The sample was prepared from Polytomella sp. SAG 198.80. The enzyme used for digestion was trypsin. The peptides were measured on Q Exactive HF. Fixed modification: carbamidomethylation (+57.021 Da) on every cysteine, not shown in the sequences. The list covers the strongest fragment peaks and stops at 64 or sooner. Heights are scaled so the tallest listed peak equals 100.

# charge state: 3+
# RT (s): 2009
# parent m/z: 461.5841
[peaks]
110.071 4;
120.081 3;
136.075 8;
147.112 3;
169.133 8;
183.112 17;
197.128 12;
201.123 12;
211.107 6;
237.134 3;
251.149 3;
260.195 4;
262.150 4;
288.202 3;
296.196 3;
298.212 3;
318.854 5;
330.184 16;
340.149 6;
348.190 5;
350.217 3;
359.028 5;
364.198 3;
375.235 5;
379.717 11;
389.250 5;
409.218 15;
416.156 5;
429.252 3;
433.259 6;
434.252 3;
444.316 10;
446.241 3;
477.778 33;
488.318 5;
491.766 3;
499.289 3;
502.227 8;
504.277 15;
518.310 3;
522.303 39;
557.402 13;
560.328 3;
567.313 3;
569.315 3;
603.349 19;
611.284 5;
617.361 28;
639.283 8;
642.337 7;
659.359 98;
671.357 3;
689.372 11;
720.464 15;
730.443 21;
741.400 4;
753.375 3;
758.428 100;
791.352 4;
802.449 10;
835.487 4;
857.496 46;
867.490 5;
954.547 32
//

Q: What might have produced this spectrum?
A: EVEAPVVHLFSR, 99%

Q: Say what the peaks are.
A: y6 758.43; y5 659.36; y7 857.50; y4 522.30; y8 2+ 477.78; y8 954.55; y5 2+ 330.18; y3 409.22; a2 201.12; internal PV 197.13; y6 2+ 379.72; internal PV-CO 169.13; y5-NH3 642.34; b2-H2O 211.11; b3-H2O 340.15; internal LFS 348.19; y2 262.15; y6-NH3 741.40; H immonium 110.07; y7 2+ 429.25; F immonium 120.08; internal HL 251.15; internal PVV 296.20; internal VHL 350.22; internal VH 237.13